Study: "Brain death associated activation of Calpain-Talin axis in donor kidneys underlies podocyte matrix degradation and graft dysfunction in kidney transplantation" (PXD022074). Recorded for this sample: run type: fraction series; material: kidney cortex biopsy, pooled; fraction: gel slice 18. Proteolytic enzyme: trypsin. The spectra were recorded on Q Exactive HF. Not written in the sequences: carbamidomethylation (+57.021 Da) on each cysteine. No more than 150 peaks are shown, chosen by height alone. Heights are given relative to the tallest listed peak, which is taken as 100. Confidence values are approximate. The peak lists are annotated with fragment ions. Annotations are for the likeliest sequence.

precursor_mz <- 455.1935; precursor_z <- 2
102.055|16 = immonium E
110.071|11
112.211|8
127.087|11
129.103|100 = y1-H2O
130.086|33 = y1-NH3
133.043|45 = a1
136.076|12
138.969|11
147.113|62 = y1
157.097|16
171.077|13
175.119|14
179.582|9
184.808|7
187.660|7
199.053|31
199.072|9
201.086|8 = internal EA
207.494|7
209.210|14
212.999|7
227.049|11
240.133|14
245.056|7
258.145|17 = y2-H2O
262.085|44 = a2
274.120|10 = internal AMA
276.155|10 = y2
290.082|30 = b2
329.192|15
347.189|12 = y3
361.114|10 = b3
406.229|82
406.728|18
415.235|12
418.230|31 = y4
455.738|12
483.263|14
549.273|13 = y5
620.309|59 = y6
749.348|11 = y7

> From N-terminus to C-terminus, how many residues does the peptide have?
Length: 8 residues.

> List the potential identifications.
CEAMAAEK
ID confidence: firm